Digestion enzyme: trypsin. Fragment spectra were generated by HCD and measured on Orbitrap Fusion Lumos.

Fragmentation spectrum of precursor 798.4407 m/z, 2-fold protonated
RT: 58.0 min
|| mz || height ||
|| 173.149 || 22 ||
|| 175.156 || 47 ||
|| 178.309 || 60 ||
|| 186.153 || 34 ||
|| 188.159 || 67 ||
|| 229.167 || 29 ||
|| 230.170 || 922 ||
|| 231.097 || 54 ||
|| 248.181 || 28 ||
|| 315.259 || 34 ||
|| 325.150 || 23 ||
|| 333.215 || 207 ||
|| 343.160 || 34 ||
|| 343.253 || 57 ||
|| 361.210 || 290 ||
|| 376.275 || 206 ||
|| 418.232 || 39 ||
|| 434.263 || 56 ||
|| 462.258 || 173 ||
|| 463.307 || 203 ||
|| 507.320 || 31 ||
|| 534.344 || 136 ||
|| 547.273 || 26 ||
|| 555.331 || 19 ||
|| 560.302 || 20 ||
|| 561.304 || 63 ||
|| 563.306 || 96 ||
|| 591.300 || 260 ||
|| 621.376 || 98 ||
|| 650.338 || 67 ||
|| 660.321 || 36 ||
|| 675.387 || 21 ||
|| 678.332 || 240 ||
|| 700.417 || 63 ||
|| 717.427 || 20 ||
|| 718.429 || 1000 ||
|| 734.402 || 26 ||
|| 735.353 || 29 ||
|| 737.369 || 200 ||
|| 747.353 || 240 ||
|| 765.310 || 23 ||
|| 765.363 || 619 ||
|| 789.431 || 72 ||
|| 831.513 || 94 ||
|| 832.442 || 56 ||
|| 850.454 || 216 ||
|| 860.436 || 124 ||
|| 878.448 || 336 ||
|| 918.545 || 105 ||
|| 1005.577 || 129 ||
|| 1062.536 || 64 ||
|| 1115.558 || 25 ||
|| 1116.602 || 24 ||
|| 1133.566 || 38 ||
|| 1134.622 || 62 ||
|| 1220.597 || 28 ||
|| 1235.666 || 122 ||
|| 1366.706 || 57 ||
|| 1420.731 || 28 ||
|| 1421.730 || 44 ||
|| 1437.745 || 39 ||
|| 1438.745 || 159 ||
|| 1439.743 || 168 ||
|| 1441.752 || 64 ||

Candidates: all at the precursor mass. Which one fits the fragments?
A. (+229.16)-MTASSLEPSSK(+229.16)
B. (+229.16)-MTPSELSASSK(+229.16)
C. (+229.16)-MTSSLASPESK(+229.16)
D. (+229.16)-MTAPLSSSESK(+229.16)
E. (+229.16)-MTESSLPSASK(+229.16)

The peptide is (+229.16)-MTESSLPSASK(+229.16) (E).

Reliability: 99%
Fragment assignments:
- 230.170: intact tag
- 231.097: int TE
- 333.215: a1
- 343.160: int PSAS
- 361.210: b1
- 376.275: y1
- 434.263: a2
- 462.258: b2
- 463.307: y2
- 534.344: y3
- 563.306: a3
- 591.300: b3
- 621.376: y4
- 650.338: a4
- 660.321: b4-H2O
- 678.332: b4
- 700.417: y5-H2O
- 718.429: y5
- 737.369: a5
- 747.353: b5-H2O
- 765.363: b5
- 789.431: parent-H2O++
- 831.513: y6
- 850.454: a6
- 860.436: b6-H2O
- 878.448: b6
- 918.545: y7
- 1005.577: y8
- 1062.536: b8
- 1115.558: b9-H2O
- 1116.602: y9-H2O
- 1133.566: b9
- 1134.622: y9
- 1220.597: b10
- 1235.666: y10